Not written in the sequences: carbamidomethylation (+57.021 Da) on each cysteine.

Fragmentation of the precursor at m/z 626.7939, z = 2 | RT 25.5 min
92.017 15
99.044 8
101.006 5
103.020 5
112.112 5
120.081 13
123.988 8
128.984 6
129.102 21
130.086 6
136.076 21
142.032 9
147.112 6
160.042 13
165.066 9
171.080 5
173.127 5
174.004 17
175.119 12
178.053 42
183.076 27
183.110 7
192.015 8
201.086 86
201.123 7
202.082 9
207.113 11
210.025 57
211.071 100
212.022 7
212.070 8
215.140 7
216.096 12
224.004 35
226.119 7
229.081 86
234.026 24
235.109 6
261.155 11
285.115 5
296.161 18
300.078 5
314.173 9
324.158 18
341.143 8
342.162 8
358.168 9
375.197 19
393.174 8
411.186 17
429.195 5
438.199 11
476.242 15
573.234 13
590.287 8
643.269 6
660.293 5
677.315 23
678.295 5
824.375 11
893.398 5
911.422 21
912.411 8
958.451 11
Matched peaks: imm(F) = 120.081; y1-H2O = 129.102; y1-NH3 = 130.086; y1 = 147.112; internal-SL-CO = 173.127; internal-SL-H2O = 183.110; a2 = 201.086; internal-SL = 201.123; internal-SN = 202.082; b2-H2O = 211.071; internal-NT = 216.096; b2 = 229.081; y2 = 261.155; a3 = 314.173; b3-H2O = 324.158; b3 = 342.162; y3-NH3 = 358.168; y3 = 375.197; b4-H2O = 411.186; b4 = 429.195; y4 = 476.242; y5 = 590.287; y6-NH3 = 660.293; y6 = 677.315; y7 = 824.375; y8-H2O = 893.398; y8 = 911.422
Match: [Delta:H(2)C(2)]-DSLSFSNTNNK (confidence 0.85)
Mods: an acetaldehyde adduct on the N-terminus
Theoretical neutral mass: 1251.5731 Da
Error: +0.1 ppm
Explained intensity: 53%
From protein: Complement C1q subcomponent subunit A (C1qa, P98086)
Observed mass: 1251.573 Da
Order not fixed by the main ion series: D1-S2

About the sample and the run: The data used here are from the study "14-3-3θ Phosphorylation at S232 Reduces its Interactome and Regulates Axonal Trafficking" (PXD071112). Material from Mus musculus was analysed. Sample details: material: cerebral cortex; genotype: Cre control; sex: male; time: 3 months of age; extract: anti-14-3-3θ immunoprecipitation. The proteins underwent trypsin digestion. The spectra come from LTQ Orbitrap Velos, and fragmentation was by HCD.